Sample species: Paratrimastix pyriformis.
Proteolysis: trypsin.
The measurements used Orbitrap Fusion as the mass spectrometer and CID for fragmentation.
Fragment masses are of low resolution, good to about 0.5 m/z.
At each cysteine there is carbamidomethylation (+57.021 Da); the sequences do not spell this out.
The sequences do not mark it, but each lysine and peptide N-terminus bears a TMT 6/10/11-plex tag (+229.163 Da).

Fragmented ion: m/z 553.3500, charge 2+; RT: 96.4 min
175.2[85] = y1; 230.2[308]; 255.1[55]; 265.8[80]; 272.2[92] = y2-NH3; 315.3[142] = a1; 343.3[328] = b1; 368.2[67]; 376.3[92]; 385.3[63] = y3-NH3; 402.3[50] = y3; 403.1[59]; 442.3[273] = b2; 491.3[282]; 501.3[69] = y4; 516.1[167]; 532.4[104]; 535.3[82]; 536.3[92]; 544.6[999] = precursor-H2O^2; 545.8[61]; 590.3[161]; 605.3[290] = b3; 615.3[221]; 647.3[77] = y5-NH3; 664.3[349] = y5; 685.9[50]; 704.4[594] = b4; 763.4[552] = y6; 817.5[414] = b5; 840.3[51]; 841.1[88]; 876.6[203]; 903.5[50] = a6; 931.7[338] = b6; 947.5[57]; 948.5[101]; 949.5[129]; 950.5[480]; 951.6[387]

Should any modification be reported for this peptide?
No, there is none to report.

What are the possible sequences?
LVYVLNR - 99%

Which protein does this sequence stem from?
Pre-mRNA-splicing factor RSE1 (PAPYR_6125, A0ABQ8UH97), residues 142 to 148.

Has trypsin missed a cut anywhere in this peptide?
Missed sites: 0.

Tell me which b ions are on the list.
b1, b2, b3, b4, b5 and b6.